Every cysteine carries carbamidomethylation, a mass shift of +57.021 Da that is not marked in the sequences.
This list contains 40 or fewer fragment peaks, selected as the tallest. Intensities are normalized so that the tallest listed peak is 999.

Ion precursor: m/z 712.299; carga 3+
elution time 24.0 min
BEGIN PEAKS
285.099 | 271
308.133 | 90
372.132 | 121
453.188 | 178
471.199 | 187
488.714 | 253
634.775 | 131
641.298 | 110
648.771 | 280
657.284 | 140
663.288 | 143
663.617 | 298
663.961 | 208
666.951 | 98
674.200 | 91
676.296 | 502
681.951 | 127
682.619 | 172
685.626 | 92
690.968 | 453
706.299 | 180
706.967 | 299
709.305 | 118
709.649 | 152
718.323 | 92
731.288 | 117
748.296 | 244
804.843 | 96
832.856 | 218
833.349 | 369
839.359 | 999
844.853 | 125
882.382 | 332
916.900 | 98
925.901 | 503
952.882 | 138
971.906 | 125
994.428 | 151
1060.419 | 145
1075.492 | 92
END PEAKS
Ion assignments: 676.296 y5 | 839.359 y6 | 488.714 y7 2+ | 1075.492 y8 | 832.856 y14 2+ | 882.382 y15 2+ | 925.901 y16 2+ | 994.428 y17 2+ | 663.288 y17 3+ | 285.099 b2 | 372.132 b3 | 471.199 b4 | 641.298 b6 | 1060.419 b10 | 648.771 b12 2+ | 916.900 y16-H2O 2+ | 308.133 b3-CH4SO | 453.188 b4-H2O | 971.906 b17-H2O 2+ | 690.968 precursor-CH4SO 3+ | 706.299 precursor-H2O 3+ | 663.617 y17 3+ 13C
Candidate: M[Oxidation]HSVGICGSDVHYWEEGR
Estimated confidence: almost certain
Next best: nothing close
Elemental formula: C90H131N27O30S2
Matched intensity: 67%
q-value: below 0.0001
Order taken from the database: G5-I6, C7-D10, W14-R18

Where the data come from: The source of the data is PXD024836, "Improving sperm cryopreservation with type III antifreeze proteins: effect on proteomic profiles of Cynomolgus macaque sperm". Sample conditions: organism: Macaca fascicularis; material: sperm. Peptides were produced with trypsin as the protease. Instrument for these spectra: timsTOF Pro.